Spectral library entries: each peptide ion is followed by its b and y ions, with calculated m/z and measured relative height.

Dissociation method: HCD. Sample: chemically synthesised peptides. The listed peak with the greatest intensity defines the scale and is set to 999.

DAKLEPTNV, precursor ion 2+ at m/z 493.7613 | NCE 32
118.086: 209 y1, 187.071: 74 b2, 232.129: 249 y2, 279.150: 36 b5^2
315.166: 109 b3, 327.676: 40 b6^2, 333.177: 49 y3, 378.200: 21 b7^2
428.250: 274 b4, 430.230: 224 y4, 557.293: 999 b5, 654.346: 43 b6
755.393: 160 b7, 800.451: 43 y7, 869.436: 95 b8

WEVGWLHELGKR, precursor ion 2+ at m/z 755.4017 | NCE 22
175.119: 211 y1, 316.129: 258 b2, 360.235: 115 y3, 415.198: 99 b3
472.219: 50 b4, 473.319: 130 y4, 548.307: 237 y9^2, 597.841: 999 y10^2
602.362: 134 y5, 658.298: 108 b5, 662.362: 137 y11^2, 739.421: 384 y6
771.382: 126 b6, 852.505: 257 y7, 908.441: 67 b7, 1037.484: 87 b8
1038.584: 67 y8, 1095.606: 256 y9, 1150.568: 73 b9, 1194.674: 147 y10
1335.684: 144 b11

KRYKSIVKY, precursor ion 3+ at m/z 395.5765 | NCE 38
182.081: 999 y1, 224.637: 38 b3^2, 285.203: 184 b2, 288.684: 77 b4^2
310.176: 694 y2, 332.200: 122 b5^2, 388.742: 146 b6^2, 409.245: 226 y3
438.277: 159 b7^2, 448.267: 812 b3, 576.362: 353 b4, 663.394: 275 b5
776.478: 371 b6, 875.546: 217 b7